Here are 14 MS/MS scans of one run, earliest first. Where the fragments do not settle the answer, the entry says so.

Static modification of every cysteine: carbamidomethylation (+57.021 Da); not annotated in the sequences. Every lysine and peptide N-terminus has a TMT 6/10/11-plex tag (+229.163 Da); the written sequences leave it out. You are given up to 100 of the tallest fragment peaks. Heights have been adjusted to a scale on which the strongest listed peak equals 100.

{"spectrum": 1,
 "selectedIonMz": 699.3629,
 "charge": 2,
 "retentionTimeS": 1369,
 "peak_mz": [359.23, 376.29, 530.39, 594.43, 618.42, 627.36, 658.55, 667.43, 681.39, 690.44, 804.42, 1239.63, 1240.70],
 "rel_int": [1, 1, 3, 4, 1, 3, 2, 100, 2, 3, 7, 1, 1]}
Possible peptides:
* EQMADM[Oxidation]AK - probable, 90%
Theoretical neutral mass: 1396.7096 Da
Explained intensity: 12%
Order taken from the database: E1-M3, A4-D5, M6-A7
Fragment assignments:
376.29 → y(1)
594.43 → y(3)
618.42 → b(3)
690.44 → parent-H2O(2+)
804.42 → b(5)

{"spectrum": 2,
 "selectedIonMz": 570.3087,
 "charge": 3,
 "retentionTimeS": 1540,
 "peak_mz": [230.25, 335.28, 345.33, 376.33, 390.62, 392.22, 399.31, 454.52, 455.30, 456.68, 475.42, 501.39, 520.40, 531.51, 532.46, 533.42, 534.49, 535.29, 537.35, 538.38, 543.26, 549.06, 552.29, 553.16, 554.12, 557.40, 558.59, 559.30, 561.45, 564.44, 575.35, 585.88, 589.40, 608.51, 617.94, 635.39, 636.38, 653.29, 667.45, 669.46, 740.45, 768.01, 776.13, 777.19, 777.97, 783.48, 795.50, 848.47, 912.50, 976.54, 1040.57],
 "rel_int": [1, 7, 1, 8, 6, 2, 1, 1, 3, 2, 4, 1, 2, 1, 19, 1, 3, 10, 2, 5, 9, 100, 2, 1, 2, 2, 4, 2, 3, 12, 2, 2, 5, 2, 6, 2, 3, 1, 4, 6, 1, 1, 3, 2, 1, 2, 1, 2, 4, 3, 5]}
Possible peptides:
* VGSYM[Oxidation]EQHGVK - secure, 99%
Theoretical neutral mass: 1707.9020 Da
Explained intensity: 31%
Order taken from the database: V1-Y4
Fragment assignments:
335.28 → y(4)(2+)
376.33 → y(1)
475.42 → y(2)
532.46 → y(3)
533.42 → y(3) iso1
564.44 → parent-H2O(3+)
589.40 → b(8)(2+)
617.94 → b(9)(2+)
636.38 → b(4)
667.45 → b(10)(2+)
669.46 → y(4)
783.48 → b(5)
912.50 → b(6)
1040.57 → b(7)

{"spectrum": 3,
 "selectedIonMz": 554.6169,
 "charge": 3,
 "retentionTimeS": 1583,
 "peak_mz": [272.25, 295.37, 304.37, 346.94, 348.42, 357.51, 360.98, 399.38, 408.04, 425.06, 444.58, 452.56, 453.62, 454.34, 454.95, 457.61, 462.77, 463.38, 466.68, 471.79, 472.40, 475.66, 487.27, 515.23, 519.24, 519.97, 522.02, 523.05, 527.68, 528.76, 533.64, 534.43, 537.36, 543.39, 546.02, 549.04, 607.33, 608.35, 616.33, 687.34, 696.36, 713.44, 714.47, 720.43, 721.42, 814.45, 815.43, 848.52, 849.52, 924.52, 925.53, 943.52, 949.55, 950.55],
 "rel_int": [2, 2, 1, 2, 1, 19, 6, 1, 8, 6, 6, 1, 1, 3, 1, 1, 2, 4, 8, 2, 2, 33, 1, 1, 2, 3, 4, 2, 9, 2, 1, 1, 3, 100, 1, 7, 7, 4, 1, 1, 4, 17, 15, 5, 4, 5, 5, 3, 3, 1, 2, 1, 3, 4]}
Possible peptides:
* M[Oxidation]TEIQTPENTPR - secure, 99%
Theoretical neutral mass: 1660.8293 Da
Explained intensity: 30%
Order taken from the database: M1-E3, P7-R12
Fragment assignments:
357.51 → y(6)(2+)
462.77 → y(8)-H2O(2+)
466.68 → b(6)-H2O(2+) or b(6)-NH3(2+)
475.66 → b(6)(2+)
607.33 → b(3)
713.44 → y(6)
720.43 → b(4)
814.45 → y(7)
848.52 → b(5)
949.55 → b(6)

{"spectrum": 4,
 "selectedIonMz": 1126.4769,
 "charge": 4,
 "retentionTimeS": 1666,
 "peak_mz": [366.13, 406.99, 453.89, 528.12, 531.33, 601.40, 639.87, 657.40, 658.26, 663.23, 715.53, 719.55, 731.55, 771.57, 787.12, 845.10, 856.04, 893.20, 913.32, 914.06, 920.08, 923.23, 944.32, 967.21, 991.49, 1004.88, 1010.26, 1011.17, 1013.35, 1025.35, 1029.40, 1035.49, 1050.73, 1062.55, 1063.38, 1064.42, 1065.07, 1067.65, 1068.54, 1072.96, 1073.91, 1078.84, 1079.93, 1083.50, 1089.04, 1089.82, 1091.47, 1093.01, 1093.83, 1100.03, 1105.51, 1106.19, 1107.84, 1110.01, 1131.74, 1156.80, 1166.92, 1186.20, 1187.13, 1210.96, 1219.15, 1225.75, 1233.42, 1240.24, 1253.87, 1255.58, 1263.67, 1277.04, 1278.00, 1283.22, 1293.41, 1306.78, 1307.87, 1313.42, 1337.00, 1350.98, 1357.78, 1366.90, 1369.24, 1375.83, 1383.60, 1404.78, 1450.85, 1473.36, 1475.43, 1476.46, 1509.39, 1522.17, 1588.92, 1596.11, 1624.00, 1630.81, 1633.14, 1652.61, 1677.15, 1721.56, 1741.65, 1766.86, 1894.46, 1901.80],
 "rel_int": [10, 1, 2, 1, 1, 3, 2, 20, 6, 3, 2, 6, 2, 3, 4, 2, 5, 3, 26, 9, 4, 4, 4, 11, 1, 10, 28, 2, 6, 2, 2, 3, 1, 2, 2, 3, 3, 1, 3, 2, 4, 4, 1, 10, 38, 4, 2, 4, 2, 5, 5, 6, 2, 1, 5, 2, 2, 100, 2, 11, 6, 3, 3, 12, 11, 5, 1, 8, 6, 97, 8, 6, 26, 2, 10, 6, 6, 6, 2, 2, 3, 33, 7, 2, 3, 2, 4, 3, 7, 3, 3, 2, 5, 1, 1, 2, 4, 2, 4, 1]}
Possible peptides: unknown

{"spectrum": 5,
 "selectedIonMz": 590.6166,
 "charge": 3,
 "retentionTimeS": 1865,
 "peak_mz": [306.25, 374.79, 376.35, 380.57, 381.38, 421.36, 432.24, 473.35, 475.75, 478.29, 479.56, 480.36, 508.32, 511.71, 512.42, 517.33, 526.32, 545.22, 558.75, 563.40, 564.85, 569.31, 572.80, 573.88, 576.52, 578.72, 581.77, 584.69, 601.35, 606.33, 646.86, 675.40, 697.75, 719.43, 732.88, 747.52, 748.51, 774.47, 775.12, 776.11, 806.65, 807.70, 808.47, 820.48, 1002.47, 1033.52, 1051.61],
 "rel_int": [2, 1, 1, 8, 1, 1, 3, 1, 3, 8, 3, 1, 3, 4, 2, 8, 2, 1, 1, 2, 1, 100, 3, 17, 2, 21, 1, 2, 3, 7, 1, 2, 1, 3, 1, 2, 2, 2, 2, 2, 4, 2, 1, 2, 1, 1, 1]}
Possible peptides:
* GSVQM[Oxidation]DSTLQGDMR - probable, 90%
Theoretical neutral mass: 1768.8287 Da
Explained intensity: 27%
Order taken from the database: G1-Q4, M13-R14
Fragment assignments:
306.25 → y(2)
432.24 → b(6)(2+)
475.75 → b(7)(2+)
478.29 → y(4)
511.71 → y(9)(2+)
517.33 → b(8)-H2O(2+)
573.88 → b(9)-H2O(2+)
601.35 → b(4)
606.33 → y(5)
675.40 → b(11)(2+)
719.43 → y(6)
748.51 → b(5)
820.48 → y(7)
1051.61 → b(8)

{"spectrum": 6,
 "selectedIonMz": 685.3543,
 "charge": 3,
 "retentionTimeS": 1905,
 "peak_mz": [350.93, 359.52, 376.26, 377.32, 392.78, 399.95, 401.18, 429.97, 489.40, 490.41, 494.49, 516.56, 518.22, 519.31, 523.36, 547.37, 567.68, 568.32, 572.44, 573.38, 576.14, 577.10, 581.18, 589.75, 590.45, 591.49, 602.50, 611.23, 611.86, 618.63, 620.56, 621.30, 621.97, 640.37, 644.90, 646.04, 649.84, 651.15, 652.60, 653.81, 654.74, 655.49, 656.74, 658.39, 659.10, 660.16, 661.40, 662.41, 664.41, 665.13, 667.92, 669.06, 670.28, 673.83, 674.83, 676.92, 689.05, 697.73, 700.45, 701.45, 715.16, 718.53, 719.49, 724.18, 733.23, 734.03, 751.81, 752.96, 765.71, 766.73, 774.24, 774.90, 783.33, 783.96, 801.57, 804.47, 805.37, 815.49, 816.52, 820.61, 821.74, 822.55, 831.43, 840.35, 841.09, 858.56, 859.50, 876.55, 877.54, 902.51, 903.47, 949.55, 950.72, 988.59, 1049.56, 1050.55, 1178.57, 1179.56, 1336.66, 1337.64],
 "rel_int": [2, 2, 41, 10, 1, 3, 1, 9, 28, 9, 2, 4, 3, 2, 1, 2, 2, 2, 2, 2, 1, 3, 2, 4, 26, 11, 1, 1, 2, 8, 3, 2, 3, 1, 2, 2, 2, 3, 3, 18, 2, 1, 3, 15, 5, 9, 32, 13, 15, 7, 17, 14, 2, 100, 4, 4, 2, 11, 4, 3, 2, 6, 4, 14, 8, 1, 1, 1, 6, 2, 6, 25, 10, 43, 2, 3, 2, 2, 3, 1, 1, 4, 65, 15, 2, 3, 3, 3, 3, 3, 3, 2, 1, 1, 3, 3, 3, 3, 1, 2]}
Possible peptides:
* SETNPGSM[Oxidation]EGTQTLK - secure, 99%
Theoretical neutral mass: 2053.0403 Da
Explained intensity: 36%
Order taken from the database: S1-N4, P5-G6, G10-T11
Fragment assignments:
376.26 → y(1)
377.32 → y(1) iso1
489.40 → y(2)
490.41 → y(2) iso1
572.44 → y(3)-H2O
577.10 → y(8)(2+)
589.75 → b(9)(2+)
590.45 → y(3)
591.49 → y(3) iso1
620.56 → y(9)(2+)
660.16 → b(11)-H2O(2+)
661.40 → b(4)
662.41 → b(4) iso1
697.73 → y(11)(2+)
700.45 → y(4)-H2O
718.53 → y(4)
724.18 → b(12)-H2O(2+)
783.33 → b(13)(2+)
815.49 → b(6)
840.35 → b(14)(2+)
858.56 → y(6)-H2O
859.50 → y(6)-NH3
876.55 → y(6)
902.51 → b(7)
1049.56 → b(8)
1178.57 → b(9)
1179.56 → b(9) iso1

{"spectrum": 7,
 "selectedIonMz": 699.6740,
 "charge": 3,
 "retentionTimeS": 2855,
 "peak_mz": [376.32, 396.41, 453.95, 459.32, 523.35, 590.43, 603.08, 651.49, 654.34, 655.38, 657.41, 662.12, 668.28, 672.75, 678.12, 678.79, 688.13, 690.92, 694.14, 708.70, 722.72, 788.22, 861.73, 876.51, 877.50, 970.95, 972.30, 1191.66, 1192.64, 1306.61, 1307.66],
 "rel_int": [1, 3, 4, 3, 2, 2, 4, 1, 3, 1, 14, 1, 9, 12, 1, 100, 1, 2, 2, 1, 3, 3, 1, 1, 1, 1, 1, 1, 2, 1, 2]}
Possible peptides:
* DVM[Oxidation]EGVTVDDHMM[Oxidation]K - probable, 85%
* DVM[Oxidation]EGVTVDDHM[Oxidation]MK - outside chance, 5%
Theoretical neutral mass: 2095.9994 Da
Explained intensity: 9%
Order taken from the database: D1-D10, M13-K14
Fragment assignments for the leading candidate:
396.41 → y(4)(2+)
523.35 → y(2)
654.34 → y(3)
655.38 → y(3) iso1
722.72 → b(11)(2+)
788.22 → b(12)(2+)
1306.61 → b(10)

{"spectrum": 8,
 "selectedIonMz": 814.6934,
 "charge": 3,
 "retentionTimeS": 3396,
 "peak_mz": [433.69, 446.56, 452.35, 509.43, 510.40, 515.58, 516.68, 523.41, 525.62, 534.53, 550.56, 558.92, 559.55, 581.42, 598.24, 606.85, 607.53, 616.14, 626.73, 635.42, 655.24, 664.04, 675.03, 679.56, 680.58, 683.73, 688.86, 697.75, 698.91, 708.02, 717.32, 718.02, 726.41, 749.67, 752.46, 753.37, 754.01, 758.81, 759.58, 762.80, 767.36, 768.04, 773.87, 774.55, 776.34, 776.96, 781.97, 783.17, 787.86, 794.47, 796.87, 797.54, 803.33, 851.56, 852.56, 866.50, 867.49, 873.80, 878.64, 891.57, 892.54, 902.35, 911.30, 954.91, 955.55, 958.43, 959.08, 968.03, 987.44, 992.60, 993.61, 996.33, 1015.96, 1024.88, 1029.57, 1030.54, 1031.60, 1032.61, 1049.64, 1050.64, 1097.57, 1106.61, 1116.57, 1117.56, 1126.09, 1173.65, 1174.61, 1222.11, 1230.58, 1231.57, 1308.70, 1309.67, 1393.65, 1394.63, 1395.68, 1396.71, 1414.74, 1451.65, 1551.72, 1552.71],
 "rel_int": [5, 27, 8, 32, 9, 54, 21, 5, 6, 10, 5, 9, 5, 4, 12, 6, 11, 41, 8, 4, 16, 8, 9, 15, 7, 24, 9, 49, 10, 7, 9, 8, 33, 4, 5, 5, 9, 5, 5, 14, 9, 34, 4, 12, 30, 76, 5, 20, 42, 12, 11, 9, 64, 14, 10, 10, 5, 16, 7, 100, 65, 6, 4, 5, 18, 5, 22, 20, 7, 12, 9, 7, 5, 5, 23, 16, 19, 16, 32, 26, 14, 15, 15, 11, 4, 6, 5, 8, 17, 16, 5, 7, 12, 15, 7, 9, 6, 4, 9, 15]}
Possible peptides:
* M[Oxidation]GM[Oxidation]GNNYSGGYGTPDGLGGYGR - secure, 99%
Theoretical neutral mass: 2441.0579 Da
Explained intensity: 47%
Order taken from the database: M1-M3, G4-N5, G16-L17, G19-R22
Fragment assignments:
446.56 → y(9)(2+)
452.35 → y(4)
509.43 → y(5)
510.40 → y(5) iso1
515.58 → b(7)(2+)
525.62 → y(11)(2+)
581.42 → b(3)
606.85 → y(12)(2+)
635.42 → y(13)(2+)
664.04 → y(14)(2+)
679.56 → y(7)
680.58 → y(7) iso1
697.75 → b(11)(2+)
752.46 → b(5)
776.34 → b(13)(2+)
794.47 → y(8)
866.50 → b(6)
867.49 → b(6) iso1
891.57 → y(9)
892.54 → y(9) iso1
992.60 → y(10)
993.61 → y(10) iso1
1029.57 → b(7)
1030.54 → b(7) iso1
1031.60 → y(11)-H2O
1032.61 → y(11)-H2O iso1
1049.64 → y(11)
1050.64 → y(11) iso1
1116.57 → b(8)
1117.56 → b(8) iso1
1173.65 → b(9)
1174.61 → b(9) iso1
1230.58 → b(10)
1231.57 → b(10) iso1
1308.70 → y(14)-H2O
1309.67 → y(14)-NH3
1393.65 → b(11)
1396.71 → y(15)-NH3
1551.72 → b(13)

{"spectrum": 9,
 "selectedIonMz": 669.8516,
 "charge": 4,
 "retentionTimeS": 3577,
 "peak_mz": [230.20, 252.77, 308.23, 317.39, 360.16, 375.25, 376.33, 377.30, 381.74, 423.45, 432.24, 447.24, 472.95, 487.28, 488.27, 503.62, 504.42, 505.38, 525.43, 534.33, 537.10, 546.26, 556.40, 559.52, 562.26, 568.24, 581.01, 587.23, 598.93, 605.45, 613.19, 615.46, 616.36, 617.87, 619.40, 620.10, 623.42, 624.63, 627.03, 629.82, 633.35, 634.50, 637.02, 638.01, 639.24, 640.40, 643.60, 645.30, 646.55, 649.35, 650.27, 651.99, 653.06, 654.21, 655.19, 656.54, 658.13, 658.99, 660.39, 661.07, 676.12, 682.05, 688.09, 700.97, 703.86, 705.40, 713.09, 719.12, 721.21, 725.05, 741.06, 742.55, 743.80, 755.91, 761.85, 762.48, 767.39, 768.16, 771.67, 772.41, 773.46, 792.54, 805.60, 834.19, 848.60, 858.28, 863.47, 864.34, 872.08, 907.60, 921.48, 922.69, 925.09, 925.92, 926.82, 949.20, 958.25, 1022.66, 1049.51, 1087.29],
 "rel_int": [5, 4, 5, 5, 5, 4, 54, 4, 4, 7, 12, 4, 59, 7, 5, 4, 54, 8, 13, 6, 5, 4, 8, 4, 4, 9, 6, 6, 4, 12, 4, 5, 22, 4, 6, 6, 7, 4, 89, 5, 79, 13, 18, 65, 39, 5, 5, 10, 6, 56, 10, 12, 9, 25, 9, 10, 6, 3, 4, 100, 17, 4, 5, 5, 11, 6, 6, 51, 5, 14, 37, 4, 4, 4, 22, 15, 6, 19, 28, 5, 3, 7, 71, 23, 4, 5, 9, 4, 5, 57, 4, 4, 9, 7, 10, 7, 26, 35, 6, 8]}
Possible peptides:
* VEEKPPNPMEGM[Oxidation]TEEQK - secure, 99%
Theoretical neutral mass: 2675.3755 Da
Explained intensity: 45%
Order taken from the database: V1-E3, P5-N7, P8-M9
Fragment assignments:
376.33 → y(1)
377.30 → y(1) iso1
432.24 → y(5)(2+)
472.95 → b(4)(2+)
504.42 → y(2)
505.38 → y(2) iso1
587.23 → b(3)
598.93 → y(8)(2+)
615.46 → y(3)-H2O
616.36 → y(3)-NH3
627.03 → b(7)(2+)
633.35 → y(3)
634.50 → y(3) iso1
703.86 → y(10)-H2O(2+)
741.06 → b(9)(2+)
762.48 → y(4)
805.60 → b(10)(2+)
834.19 → b(11)(2+)
863.47 → y(5)
864.34 → y(5) iso1
907.60 → b(12)(2+)
958.25 → b(13)(2+)
1022.66 → b(14)(2+)

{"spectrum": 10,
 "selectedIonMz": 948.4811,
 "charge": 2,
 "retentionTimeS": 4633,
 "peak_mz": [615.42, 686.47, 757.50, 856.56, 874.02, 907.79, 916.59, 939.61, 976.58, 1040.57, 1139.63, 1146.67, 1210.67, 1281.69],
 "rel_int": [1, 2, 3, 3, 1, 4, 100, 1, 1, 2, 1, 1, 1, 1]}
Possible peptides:
* EQQAAVTSSIM[Oxidation]QAMR - uncertain, 50%
* EQQAAVTSSIMQAM[Oxidation]R - uncertain, 40%
Fragment assignments for the leading candidate:
615.42 → b(3)
686.47 → b(4)
757.50 → b(5)
856.56 → b(6)

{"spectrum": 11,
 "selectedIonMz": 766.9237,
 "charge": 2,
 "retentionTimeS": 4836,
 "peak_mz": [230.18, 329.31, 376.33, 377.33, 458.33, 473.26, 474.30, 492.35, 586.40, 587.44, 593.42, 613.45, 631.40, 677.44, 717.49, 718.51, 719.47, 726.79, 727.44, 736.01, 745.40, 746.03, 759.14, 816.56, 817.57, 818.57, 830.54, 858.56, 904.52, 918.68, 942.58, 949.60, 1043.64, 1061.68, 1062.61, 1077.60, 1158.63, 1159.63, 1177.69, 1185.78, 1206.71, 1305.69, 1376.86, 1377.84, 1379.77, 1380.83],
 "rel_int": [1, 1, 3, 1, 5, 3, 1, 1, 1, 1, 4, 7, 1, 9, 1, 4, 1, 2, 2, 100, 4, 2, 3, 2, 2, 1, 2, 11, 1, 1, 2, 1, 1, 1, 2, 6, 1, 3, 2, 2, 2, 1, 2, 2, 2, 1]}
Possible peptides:
* QDIMPEVDK - probable, 90%
Theoretical neutral mass: 1531.8322 Da
Explained intensity: 1%
Order taken from the database: Q1-D8
Fragment assignments:
376.33 → y(1)

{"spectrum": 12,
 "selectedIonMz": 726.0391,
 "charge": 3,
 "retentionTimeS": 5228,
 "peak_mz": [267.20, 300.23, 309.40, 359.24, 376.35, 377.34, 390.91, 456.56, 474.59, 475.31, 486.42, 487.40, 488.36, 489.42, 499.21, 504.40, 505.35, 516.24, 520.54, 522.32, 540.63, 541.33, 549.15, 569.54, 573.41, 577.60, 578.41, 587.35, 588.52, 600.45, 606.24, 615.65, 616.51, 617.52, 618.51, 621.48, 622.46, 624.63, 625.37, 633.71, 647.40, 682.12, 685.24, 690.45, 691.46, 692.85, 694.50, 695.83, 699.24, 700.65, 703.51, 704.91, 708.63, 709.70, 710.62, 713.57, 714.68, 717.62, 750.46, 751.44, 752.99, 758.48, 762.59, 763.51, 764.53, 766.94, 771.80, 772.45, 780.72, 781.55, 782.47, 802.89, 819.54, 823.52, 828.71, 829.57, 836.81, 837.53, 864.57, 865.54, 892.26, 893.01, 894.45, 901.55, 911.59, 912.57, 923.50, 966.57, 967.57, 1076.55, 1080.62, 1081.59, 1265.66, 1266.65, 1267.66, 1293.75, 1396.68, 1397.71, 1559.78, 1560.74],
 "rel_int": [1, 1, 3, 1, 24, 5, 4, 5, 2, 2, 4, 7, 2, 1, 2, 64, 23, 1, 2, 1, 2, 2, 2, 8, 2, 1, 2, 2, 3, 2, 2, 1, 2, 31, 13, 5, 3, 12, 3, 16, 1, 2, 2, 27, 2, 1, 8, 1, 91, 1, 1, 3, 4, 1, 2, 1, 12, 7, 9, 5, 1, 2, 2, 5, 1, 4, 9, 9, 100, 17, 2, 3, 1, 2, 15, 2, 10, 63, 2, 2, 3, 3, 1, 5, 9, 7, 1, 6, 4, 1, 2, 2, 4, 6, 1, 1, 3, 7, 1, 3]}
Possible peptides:
* EYVESENGQMYIQK - secure, 99%
Theoretical neutral mass: 2175.0924 Da
Explained intensity: 73%
Order taken from the database: E1-V3
Fragment assignments:
309.40 → y(3)(2+)
376.35 → y(1)
377.34 → y(1) iso1
390.91 → y(4)(2+)
456.56 → y(5)(2+)
486.42 → y(2)-H2O
487.40 → y(2)-NH3
488.36 → y(2)-NH3 iso1
504.40 → y(2)
505.35 → y(2) iso1
520.54 → y(6)(2+)
549.15 → y(7)(2+)
569.54 → b(8)(2+)
617.52 → y(3)
618.51 → y(3) iso1
621.48 → b(3)
624.63 → b(9)-H2O(2+)
633.71 → b(9)(2+)
699.24 → b(10)(2+)
704.91 → y(10)-H2O(2+)
750.46 → b(4)
751.44 → b(4) iso1
763.51 → y(4)-NH3
764.53 → y(4)-NH3 iso1
771.80 → b(11)-H2O(2+) or b(11)-NH3(2+)
780.72 → b(11)(2+) or y(4)
836.81 → b(12)(2+)
837.53 → b(5)
911.59 → y(5)
912.57 → y(5) iso1
966.57 → b(6)
967.57 → b(6) iso1
1080.62 → b(7)
1265.66 → b(9)
1396.68 → b(10)
1559.78 → b(11)

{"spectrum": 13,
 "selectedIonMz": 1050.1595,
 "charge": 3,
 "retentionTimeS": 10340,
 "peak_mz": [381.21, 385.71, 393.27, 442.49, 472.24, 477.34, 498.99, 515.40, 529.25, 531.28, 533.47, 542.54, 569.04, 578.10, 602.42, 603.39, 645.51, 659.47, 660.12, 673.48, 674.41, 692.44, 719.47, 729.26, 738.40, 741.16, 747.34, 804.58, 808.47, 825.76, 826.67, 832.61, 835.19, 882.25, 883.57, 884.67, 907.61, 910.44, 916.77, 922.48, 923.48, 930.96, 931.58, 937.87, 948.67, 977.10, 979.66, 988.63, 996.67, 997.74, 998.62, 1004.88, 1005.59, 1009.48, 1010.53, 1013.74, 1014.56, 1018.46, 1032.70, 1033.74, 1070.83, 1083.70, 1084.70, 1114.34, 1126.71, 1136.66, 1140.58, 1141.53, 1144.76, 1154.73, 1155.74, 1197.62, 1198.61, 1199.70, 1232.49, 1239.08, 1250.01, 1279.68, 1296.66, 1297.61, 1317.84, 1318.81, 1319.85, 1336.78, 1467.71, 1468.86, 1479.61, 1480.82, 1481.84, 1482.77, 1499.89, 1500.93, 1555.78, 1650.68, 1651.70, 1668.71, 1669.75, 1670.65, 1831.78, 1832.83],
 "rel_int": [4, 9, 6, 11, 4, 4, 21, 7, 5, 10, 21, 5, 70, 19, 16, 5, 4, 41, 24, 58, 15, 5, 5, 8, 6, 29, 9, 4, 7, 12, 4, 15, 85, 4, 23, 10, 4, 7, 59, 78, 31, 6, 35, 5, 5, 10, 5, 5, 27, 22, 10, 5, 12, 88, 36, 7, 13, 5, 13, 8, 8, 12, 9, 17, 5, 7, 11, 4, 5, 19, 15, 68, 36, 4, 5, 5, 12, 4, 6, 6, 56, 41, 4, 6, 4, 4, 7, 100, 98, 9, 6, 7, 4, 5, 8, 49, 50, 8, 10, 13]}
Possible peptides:
* DSVAAPLLSAYYPDCVGMSPSCTSTNR - secure, 99%
Theoretical neutral mass: 3147.4514 Da
Explained intensity: 73%
Order taken from the database: D1-V3, P6-L7, P13-C15, P20-S21, C22-T23, S24-R27
Fragment assignments:
442.49 → b(7)(2+)
477.34 → y(4)
498.99 → b(8)(2+)
531.28 → b(3)
578.10 → b(10)(2+)
602.42 → b(4)
603.39 → b(4) iso1
659.47 → b(11)(2+)
673.48 → b(5)
674.41 → b(5) iso1
738.40 → y(6)
741.16 → b(12)(2+)
808.47 → y(7)-NH3
835.19 → y(15)(2+)
883.57 → b(7)
884.67 → b(7) iso1
916.77 → y(16)(2+)
922.48 → y(8)
923.48 → y(8) iso1
996.67 → b(8)
1009.48 → y(9)
1010.53 → y(9) iso1
1070.83 → b(18)(2+)
1083.70 → b(9)
1084.70 → b(9) iso1
1114.34 → b(19)(2+)
1126.71 → a(10)
1136.66 → b(10)-H2O
1140.58 → y(10)
1141.53 → y(10) iso1
1154.73 → b(10)
1155.74 → b(10) iso1
1197.62 → y(11)
1198.61 → y(11) iso1
1279.68 → y(12)-NH3
1296.66 → y(12)
1297.61 → y(12) iso1
1317.84 → b(11)
1318.81 → b(11) iso1
1336.78 → b(23)(2+)
1480.82 → b(12)
1481.84 → b(12) iso1
1651.70 → y(15)-NH3
1668.71 → y(15)
1669.75 → y(15) iso1
1831.78 → y(16)
1832.83 → y(16) iso1

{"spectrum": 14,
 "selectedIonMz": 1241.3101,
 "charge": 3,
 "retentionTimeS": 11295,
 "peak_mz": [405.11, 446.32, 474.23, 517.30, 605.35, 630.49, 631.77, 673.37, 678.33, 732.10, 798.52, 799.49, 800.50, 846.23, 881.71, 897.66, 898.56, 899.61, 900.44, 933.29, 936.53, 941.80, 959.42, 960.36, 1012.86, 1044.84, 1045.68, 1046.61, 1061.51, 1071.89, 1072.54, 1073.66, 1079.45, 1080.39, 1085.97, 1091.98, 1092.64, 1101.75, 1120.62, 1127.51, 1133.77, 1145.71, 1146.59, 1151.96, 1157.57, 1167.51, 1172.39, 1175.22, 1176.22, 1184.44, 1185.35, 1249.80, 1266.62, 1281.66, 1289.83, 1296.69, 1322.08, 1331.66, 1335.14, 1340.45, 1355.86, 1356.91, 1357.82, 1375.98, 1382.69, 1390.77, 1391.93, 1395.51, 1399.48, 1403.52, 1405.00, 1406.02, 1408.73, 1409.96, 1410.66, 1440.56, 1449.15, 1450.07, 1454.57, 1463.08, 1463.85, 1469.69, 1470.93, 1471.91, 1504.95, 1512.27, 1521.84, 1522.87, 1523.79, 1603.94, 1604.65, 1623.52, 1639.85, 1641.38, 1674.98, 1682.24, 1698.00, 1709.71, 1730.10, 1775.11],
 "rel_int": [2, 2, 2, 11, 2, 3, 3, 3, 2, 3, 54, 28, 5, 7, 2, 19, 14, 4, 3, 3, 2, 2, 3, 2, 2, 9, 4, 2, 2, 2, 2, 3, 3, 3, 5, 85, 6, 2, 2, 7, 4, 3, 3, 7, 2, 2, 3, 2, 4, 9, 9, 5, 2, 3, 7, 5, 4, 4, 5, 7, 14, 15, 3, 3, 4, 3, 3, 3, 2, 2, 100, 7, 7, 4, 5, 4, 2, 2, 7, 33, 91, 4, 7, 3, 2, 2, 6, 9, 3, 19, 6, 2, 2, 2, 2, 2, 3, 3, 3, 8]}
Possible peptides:
* LMTPEMFSEILCDDLDLNPLTFVPAIASAIR - secure, 99%
Theoretical neutral mass: 3720.9020 Da
Explained intensity: 39%
Order taken from the database: L1-F7, S8-I10, C12-L15, D16-N18, P19-L20, P24-A25, A27-R31
Fragment assignments:
517.30 → y(5)
630.49 → y(6)
798.52 → y(8)
799.49 → y(8) iso1
897.66 → y(9)
898.56 → y(9) iso1
1044.84 → y(10)
1045.68 → y(10) iso1
1079.45 → b(7)
1080.39 → b(7) iso1
1091.98 → y(20)-H2O(2+)
1145.71 → y(11)
1146.59 → y(11) iso1
1184.44 → b(18)(2+)
1355.86 → y(13)
1390.77 → b(10)-H2O
1391.93 → b(10)-H2O iso1
1408.73 → b(10)
1463.08 → b(23)(2+)
1521.84 → b(11)
1698.00 → y(16)

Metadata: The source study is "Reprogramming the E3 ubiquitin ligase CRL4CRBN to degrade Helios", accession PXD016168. Species: Homo sapiens. Protease used: trypsin. Data were collected with CID fragmentation on Orbitrap Fusion Lumos. The fragment scans are low resolution (about ±0.5 m/z).